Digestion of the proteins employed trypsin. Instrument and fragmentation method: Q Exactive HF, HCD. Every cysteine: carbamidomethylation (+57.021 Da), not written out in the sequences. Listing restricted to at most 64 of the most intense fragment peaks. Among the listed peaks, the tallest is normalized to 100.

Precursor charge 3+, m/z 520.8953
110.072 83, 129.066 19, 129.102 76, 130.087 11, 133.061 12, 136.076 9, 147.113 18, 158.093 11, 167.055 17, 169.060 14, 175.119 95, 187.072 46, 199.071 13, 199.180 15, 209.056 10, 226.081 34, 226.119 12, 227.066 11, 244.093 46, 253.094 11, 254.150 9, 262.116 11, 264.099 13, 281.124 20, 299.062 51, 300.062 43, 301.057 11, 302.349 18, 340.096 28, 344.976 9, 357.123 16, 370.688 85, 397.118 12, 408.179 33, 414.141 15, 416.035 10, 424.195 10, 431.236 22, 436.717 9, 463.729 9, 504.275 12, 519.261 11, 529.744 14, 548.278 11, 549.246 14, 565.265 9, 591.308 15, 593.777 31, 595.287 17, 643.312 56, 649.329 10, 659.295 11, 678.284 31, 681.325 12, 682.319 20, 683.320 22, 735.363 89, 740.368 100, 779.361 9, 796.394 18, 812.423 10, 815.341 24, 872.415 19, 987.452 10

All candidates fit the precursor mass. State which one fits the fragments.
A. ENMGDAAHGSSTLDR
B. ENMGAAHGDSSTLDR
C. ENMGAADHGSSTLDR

The answer is C. Counting the matched b and y ions gives 10 for A, 9 for B and 12 for C.

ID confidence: 0.99
Peak labels:
110.072,imm(H)
158.093,y1-NH3
175.119,y1
226.081,b2-H2O
227.066,b2-NH3
244.093,b2
357.123,b3-H2O
414.141,b4-H2O
436.717,y8²⁺
504.275,y4
529.744,y10²⁺
565.265,y11²⁺
591.308,y5
593.777,y12²⁺
659.295,y13²⁺
735.363,y7
872.415,y8
987.452,y9